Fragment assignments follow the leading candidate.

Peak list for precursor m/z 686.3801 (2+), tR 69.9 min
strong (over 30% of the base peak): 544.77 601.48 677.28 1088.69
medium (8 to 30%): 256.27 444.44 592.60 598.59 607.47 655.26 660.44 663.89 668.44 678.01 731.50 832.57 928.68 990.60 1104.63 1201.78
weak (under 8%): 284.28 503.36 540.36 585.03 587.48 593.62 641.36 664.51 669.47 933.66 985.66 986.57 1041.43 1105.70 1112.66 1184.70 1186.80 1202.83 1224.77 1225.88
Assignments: y4 at 444.44, y6 at 660.44, y7 at 731.50, y8 at 832.57, y9 at 933.66, y10 at 990.60, y11 at 1104.63, y12 at 1201.78, y12^2 at 601.48, b5 at 540.36, b6 at 641.36, b9 at 928.68, b11 at 1112.66, b12 at 1225.88, y12-NH3 at 1184.70, y12-H2O^2 at 592.60, precursor-H2O^2 at 677.28, y11 M+1 at 1105.70, y12 M+1 at 1202.83
Peptide: (+57.02)-LPNGTTATDLALK (confidence 0.85)
Theoretical neutral mass: 1370.7405 Da | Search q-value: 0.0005 | Protein match: Aconitate hydratase A (citB, P09339) | Organism: Bacillus subtilis | Residues whose order the peaks leave open: T8-D9, L10-A11

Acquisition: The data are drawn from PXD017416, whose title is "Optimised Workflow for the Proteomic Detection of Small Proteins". Material from Bacillus subtilis subsp. subtilis str. 168 was analysed. Experimental condition: strain: 168 trp+; material: cells; extract: trypsin digest; method: LTQ Orbitrap Elite, CID. The protein sample was treated with trypsin for digestion. Precursor fragmentation: CID. Fragment masses are of low resolution, good to about 0.5 m/z.